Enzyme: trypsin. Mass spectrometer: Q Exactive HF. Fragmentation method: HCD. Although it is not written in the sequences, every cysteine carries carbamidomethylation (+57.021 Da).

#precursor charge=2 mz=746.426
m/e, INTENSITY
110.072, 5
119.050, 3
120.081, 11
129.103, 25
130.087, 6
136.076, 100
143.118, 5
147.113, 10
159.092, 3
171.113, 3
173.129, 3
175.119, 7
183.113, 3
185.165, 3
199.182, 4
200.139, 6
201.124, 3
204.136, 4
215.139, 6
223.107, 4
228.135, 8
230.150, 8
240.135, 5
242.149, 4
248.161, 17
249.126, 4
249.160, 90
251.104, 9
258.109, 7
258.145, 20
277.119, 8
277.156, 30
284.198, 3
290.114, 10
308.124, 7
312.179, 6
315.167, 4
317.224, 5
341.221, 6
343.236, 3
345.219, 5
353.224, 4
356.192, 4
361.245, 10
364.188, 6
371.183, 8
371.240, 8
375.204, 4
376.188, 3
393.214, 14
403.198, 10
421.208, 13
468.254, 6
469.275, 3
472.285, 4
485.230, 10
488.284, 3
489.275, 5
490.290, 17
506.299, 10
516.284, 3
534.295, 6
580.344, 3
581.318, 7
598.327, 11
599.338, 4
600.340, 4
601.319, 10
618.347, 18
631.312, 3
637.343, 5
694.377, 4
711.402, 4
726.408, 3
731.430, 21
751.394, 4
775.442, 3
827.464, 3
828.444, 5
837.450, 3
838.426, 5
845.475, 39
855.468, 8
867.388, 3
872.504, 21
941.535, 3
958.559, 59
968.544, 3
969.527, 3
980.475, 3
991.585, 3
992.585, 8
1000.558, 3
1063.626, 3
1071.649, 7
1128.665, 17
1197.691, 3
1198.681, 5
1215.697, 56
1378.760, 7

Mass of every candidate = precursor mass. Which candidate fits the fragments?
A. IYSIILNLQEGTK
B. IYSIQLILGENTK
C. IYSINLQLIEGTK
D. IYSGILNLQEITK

Candidate D. Matched ions (b and y): 7 for A, 7 for B, 7 for C and 16 for D.

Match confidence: 0.99
Ions assigned:
| m/z | ion |
|---|---|
| 129.10 | y1-H2O |
| 130.09 | y1-NH3 |
| 136.08 | Imm-Y |
| 143.12 | int. GI-CO |
| 147.11 | y1 |
| 171.11 | int. GI |
| 200.14 | int. LN-CO |
| 215.14 | int. IT |
| 223.11 | int. YS-CO |
| 228.14 | int. LN |
| 230.15 | y2-H2O |
| 240.14 | int. SGI-H2O |
| 242.15 | int. LQ |
| 248.16 | y2 |
| 249.16 | a2 |
| 251.10 | int. YS |
| 258.11 | int. QE |
| 258.15 | int. SGI |
| 277.16 | b2 |
| 284.20 | int. GIL |
| 290.11 | int. YSG-H2O |
| 308.12 | int. YSG |
| 341.22 | int. ILN |
| 343.24 | y3-H2O |
| 356.19 | int. NLQ |
| 361.25 | y3 |
| 364.19 | b3 |
| 393.21 | a4 |
| 403.20 | b4-H2O |
| 421.21 | b4 |
| 469.28 | int. LNLQ |
| 490.29 | y4 |
| 506.30 | a5 |
| 516.28 | b5-H2O |
| 534.30 | b5 |
| 600.34 | y5-H2O |
| 601.32 | y5-NH3 |
| 618.35 | y5 |
| 731.43 | y6 |
| 827.46 | y7-H2O |
| 828.44 | y7-NH3 |
| 845.48 | y7 |
| 941.54 | y8-NH3 |
| 958.56 | y8 |
| 1071.65 | y9 |
| 1128.67 | y10 |
| 1197.69 | y11-H2O |
| 1198.68 | y11-NH3 |
| 1215.70 | y11 |
| 1378.76 | y12 |